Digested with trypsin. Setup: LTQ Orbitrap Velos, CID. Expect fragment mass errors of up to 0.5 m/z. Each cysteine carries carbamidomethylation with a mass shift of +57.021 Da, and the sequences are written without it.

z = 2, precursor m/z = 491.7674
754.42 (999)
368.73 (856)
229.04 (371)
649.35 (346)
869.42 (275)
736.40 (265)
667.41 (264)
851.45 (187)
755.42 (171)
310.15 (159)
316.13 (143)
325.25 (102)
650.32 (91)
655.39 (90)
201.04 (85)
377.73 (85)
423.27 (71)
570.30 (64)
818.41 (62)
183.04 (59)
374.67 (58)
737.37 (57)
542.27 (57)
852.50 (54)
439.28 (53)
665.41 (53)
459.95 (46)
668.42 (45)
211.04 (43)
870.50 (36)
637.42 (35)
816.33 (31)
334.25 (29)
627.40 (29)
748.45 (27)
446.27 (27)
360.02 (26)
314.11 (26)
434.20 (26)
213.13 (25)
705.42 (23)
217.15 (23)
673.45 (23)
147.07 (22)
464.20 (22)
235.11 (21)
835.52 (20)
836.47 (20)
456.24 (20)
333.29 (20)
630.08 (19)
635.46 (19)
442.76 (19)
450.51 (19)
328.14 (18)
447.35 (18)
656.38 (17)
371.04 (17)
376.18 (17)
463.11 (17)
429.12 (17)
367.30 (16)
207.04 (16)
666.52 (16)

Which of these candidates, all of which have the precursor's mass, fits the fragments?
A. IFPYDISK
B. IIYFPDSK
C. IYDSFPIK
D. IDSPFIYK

Choice D (IDSPFIYK). Matched ions (b and y): 3 for A, 4 for B, 3 for C and 13 for D.

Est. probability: 99%
Peak annotations: 754.42: y6 | 368.73: y6-H2O(2+) | 229.04: b2 | 869.42: y7 | 736.40: y6-H2O | 667.41: y5 | 851.45: y7-H2O | 755.42: y6 isotope | 310.15: y2 | 316.13: b3 | 655.39: b6-H2O | 201.04: a2 | 377.73: y6(2+) | 423.27: y3 | 570.30: y4 | 818.41: b7-H2O | 542.27: b5-H2O | 852.50: y7-H2O isotope | 668.42: y5 isotope | 211.04: b2-H2O | 870.50: y7 isotope | 334.25: y5(2+) | 673.45: b6 | 147.07: y1 | 656.38: b6-H2O isotope